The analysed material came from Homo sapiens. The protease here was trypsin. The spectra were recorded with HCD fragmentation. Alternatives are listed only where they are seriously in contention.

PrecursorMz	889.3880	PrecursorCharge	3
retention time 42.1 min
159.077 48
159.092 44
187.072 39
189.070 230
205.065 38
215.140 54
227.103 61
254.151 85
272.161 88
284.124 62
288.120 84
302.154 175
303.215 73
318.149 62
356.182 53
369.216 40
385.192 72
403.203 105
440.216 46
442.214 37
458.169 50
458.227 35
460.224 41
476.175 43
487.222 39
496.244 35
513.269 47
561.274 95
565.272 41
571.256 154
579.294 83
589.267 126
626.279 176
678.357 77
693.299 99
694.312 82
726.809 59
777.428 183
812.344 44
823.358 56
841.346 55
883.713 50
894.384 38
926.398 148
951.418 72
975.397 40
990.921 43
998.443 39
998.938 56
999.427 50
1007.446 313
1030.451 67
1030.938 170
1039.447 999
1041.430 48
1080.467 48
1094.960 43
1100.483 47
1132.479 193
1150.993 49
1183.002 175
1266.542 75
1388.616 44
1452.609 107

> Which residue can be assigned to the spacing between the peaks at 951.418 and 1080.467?
A gap of 129.049 fits glutamate (E), residue mass 129.043.

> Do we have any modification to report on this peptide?
Yes, the following: oxidation on M20.

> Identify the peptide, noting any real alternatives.
MGLTGEPEGLNDGEWEQEDM[Oxidation]ERK [secure, 99%]

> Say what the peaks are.
303.215,y2
579.294,y4
823.358,y6
951.418,y7
1080.467,y8
1266.542,y9
1452.609,y11
726.809,y11++
841.346,y13++
926.398,y15++
990.921,y16++
1039.447,y17++
1132.479,y19++
1183.002,y20++
189.070,b2
302.154,b3
403.203,b4
460.224,b5
589.267,b6
1388.616,y11-CH4SO
1007.446,y17-CH4SO++
1030.938,y17-NH3++
1094.960,y18-H2O++
1100.483,y19-CH4SO++
385.192,b4-H2O
442.214,b5-H2O
571.256,b6-H2O
561.274,a6
883.713,precursor-NH3+++
159.077,internal-TG
187.072,internal-GE
215.140,internal-LT
227.103,internal-EP
254.151,internal-GLT-H2O
272.161,internal-GLT
284.124,internal-GEP
288.120,internal-TGE
626.279,internal-PEGLND
159.092,Imm-W